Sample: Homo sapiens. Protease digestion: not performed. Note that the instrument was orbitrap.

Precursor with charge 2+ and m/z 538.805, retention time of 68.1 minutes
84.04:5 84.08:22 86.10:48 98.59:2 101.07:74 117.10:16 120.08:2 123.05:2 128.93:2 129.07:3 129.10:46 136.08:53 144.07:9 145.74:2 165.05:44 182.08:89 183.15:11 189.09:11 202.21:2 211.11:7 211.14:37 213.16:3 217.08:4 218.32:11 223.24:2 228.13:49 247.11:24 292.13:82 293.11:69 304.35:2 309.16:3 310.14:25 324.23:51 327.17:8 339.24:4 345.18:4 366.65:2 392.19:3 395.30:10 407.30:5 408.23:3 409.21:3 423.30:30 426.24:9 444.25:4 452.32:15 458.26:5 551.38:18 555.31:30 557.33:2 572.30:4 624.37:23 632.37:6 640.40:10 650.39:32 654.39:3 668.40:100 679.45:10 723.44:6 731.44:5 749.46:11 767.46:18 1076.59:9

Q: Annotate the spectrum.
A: 182.08 is y1 +Y, 310.14 is y2 +Q, 409.21 is y3 +V, 217.08 is b2 +DT, 345.18 is b3 +K, 555.31 is b5 +PL, 668.40 is b6 +I, 767.46 is b7 +V, 292.13 is y2-H2O, 293.11 is y2-NH3, 392.19 is y3-NH3, 327.17 is b3-H2O, 650.39 is b6-H2O, 749.46 is b7-H2O, 189.09 is a2, 640.40 is a6, 1076.59 is precursor, 183.15 is internal PL-CO, 211.14 is internal PL, 213.16 is internal IV, 228.13 is internal VQ, 324.23 is internal PLI, 339.24 is internal KPL, 423.30 is internal PLIV, 452.32 is internal KPLI, 84.08 is K-NH3 immonium, 86.10 is L/I immonium, 101.07 is Q immonium, 136.08 is Y immonium

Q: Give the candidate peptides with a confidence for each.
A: DTKPLIVQY
Probability: 0.99
Not ruled out: none close

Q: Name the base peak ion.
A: The signal at m/z 668.40 corresponds to b6, namely the first 6 residues (DTKPLI), charge 1+.

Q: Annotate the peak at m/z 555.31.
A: The signal at m/z 555.31 corresponds to b5, namely the first 5 residues (DTKPL), charge 1+.

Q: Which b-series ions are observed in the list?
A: b2, b3, b5, b6 and b7.